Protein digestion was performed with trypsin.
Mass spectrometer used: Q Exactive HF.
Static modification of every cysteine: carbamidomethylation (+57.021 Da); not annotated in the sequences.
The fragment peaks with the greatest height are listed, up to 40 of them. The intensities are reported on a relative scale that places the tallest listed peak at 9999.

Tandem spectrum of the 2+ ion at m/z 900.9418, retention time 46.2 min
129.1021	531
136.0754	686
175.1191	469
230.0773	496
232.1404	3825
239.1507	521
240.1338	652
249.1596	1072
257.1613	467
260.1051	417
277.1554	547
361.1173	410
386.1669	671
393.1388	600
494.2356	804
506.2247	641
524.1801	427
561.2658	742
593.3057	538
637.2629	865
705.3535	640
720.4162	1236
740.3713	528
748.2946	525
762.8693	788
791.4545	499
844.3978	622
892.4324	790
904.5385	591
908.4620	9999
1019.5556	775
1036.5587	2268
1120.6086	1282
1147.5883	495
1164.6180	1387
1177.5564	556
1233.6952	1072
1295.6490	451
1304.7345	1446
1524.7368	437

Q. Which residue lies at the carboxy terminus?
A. Arginine [R].

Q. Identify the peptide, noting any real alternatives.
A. {"IYDNMQKPAFVFDGR": "99%"}

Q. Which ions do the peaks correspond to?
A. 175.1191 (y(1)), 232.1404 (y(2)), 494.2356 (y(4)), 593.3057 (y(5)), 740.3713 (y(6)), 908.4620 (y(8)), 1036.5587 (y(9)), 1164.6180 (y(10)), 1295.6490 (y(11)), 705.3535 (y(12)²⁺), 1524.7368 (y(13)), 762.8693 (y(13)²⁺), 844.3978 (y(14)²⁺), 277.1554 (b(2)), 506.2247 (b(4)), 637.2629 (b(5)), 1147.5883 (y(10)-NH3), 748.2946 (b(6)-NH3), 249.1596 (a(2)), 892.4324 (precursor-NH3²⁺), 230.0773 (internal-DN), 257.1613 (internal-QK), 260.1051 (internal-MQ), 361.1173 (internal-DNM), 393.1388 (internal-YDN), 524.1801 (internal-YDNM), 136.0754 (Y immonium)

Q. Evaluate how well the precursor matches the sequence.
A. The deviation from the calculated m/z of 900.9405 is +1.4 ppm.

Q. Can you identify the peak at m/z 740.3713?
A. Ion y(6) is the peak at m/z 740.3713: the last 6 residues (FVFDGR), charge 1+.

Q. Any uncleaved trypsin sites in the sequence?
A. No missed cleavages.